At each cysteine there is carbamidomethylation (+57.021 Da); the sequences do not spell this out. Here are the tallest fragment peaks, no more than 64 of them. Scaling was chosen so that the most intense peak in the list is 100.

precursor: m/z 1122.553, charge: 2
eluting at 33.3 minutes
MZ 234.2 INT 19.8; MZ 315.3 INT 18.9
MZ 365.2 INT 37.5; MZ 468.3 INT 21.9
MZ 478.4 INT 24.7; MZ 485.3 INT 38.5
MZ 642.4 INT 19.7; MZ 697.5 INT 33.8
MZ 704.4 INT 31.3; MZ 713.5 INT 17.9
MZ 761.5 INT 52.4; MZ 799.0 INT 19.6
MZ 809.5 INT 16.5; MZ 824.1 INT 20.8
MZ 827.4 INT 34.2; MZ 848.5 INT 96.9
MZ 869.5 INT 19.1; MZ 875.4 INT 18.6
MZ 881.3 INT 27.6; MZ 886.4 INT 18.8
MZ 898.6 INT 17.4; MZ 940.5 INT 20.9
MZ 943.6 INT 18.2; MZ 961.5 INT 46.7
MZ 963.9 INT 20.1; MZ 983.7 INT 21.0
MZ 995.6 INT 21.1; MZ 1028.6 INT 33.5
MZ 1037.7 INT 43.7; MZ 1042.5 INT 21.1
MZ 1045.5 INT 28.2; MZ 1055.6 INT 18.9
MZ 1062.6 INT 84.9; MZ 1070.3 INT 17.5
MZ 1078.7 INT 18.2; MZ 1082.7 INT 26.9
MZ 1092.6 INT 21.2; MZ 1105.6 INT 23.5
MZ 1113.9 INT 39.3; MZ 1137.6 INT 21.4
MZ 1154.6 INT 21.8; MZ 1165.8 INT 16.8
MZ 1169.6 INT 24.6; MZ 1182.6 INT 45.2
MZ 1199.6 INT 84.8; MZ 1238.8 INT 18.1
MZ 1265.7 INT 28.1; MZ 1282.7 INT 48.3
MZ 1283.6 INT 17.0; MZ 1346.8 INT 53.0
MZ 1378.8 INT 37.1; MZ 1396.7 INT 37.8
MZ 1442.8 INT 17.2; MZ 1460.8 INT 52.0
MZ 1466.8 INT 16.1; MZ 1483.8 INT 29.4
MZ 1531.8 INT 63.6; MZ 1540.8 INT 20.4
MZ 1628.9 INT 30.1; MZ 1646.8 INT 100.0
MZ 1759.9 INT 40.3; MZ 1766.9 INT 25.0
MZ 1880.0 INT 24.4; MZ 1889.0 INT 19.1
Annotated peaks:
mz,ion
234.2,y2
365.2,y3
478.4,y4
704.4,y6
761.5,y7
848.5,y8
961.5,y9
1062.6,y10
1199.6,y11
1346.8,y12
1460.8,y13
1531.8,y14
1646.8,y15
824.1,y15 2+
1759.9,y16
1889.0,y17
1037.7,y19 2+
485.3,b5
713.5,b7
898.6,b9
1045.5,b10
1182.6,b11
642.4,b12 2+
1396.7,b13
1483.8,b14
1540.8,b15
1766.9,b17
1880.0,b18
940.5,b18 2+
943.6,y9-H2O
1442.8,y13-H2O
468.3,b5-NH3
881.3,b9-NH3
1265.7,b12-H2O
1378.8,b13-H2O
1466.8,b14-NH3
1154.6,a11
1113.9,parent-H2O 2+
Best hit: AVANEIDANFHTISGPEIMSK
Assignment confidence: 0.99
Backbone bonds with an ion: 16 of 20; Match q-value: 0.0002; Residues the ladder does not order: A1-V2, A3-N4, P16-E17, S20-K21

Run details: The sample: run type: fraction series; organism: Candidatus Nanohaloarchaeum antarcticus with Halorubrum lacusprofundi (enrichment co-culture); material: cells (whole cell protein extract); extract: SDS-PAGE gel slice, in-gel trypsin digest; fraction: gel slice 95-175 kDa. Protein cleavage by trypsin. The instrument in this experiment was Orbitrap Fusion Lumos. Expect fragment mass errors of up to 0.5 m/z.